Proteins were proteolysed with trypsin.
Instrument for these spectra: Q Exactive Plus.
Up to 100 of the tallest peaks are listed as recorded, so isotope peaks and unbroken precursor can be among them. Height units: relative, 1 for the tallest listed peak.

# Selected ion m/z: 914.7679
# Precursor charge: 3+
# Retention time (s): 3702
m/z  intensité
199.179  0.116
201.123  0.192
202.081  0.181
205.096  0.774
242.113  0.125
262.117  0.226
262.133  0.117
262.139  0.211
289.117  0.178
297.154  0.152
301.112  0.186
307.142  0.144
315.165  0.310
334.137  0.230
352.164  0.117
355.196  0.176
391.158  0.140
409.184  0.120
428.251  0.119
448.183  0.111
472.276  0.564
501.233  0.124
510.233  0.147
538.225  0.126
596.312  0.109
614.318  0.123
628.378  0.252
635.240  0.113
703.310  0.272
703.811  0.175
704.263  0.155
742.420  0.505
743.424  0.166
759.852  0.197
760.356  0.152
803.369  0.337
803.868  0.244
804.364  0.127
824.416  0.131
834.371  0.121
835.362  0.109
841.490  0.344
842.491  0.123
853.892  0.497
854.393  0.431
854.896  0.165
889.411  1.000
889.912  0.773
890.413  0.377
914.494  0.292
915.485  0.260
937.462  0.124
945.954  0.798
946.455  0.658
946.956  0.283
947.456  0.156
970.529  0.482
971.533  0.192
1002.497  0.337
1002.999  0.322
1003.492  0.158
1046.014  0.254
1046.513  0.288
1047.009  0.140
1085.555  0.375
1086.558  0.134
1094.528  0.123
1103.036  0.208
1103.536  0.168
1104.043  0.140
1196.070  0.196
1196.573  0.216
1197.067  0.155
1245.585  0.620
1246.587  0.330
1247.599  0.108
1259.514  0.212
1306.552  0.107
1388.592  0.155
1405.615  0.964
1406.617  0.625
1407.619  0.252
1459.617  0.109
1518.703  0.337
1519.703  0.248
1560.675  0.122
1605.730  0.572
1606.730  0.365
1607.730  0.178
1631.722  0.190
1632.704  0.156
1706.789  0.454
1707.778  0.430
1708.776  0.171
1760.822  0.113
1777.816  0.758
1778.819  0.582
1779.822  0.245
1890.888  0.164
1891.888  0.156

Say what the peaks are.
* 201.123 = SL internal
* 202.081 = NS internal
* 205.096 = b2
* 262.117 = GFG internal
* 262.139 = y2
* 297.154 = NSL-H2O internal
* 301.112 = GEN internal
* 315.165 = NSL internal
* 334.137 = FGE internal
* 352.164 = b3
* 391.158 = GFGE internal
* 409.184 = b4
* 428.251 = NSLI internal
* 448.183 = FGEN internal
* 472.276 = y4
* 510.233 = a5
* 538.225 = b5
* 628.378 = y5
* 635.240 = b6-NH3
* 703.310 = y11²⁺
* 703.811 = y11²⁺ M+1
* 742.420 = y6
* 743.424 = y6 M+1
* 759.852 = y12²⁺
* 760.356 = y12²⁺ M+1
* 803.369 = y13²⁺
* 803.868 = y13²⁺ M+1
* 804.364 = y13²⁺ M+2
* 834.371 = b8-H2O
* 835.362 = b8-NH3
* 841.490 = y7
* 842.491 = y7 M+1
* 853.892 = y14²⁺
* 854.393 = y14²⁺ M+1
* 854.896 = y14²⁺ M+2
* 889.411 = y15²⁺
* 889.912 = y15²⁺ M+1
* 890.413 = y15²⁺ M+2
* 945.954 = y16²⁺
* 946.455 = y16²⁺ M+1
* 946.956 = y16²⁺ M+2
* 947.456 = y16²⁺ M+3
* 970.529 = y8
* 971.533 = y8 M+1
* 1002.497 = y17²⁺
* 1002.999 = y17²⁺ M+1
* 1003.492 = y17²⁺ M+2
* 1046.014 = y18²⁺
* 1046.513 = y18²⁺ M+1
* 1047.009 = y18²⁺ M+2
* 1085.555 = y9
* 1086.558 = y9 M+1
* 1094.528 = y19-NH3²⁺
* 1103.036 = y19²⁺
* 1103.536 = y19²⁺ M+1
* 1104.043 = y19²⁺ M+2
* 1196.070 = y21²⁺
* 1196.573 = y21²⁺ M+1
* 1197.067 = y21²⁺ M+2
* 1245.585 = y10
* 1246.587 = y10 M+1
* 1247.599 = y10 M+2
* 1388.592 = y11-NH3
* 1405.615 = y11
* 1406.617 = y11 M+1
* 1407.619 = y11 M+2
* 1518.703 = y12
* 1519.703 = y12 M+1
* 1605.730 = y13
* 1606.730 = y13 M+1
* 1607.730 = y13 M+2
* 1706.789 = y14
* 1707.778 = y14 M+1
* 1708.776 = y14 M+2
* 1777.816 = y15
* 1778.819 = y15 M+1
* 1779.822 = y15 M+2
* 1890.888 = y16
* 1891.888 = y16 M+1

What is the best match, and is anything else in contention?
FGFGENSLIATSLC(cam)C(cam)DEVNRPLDK
Estimated probability: 0.99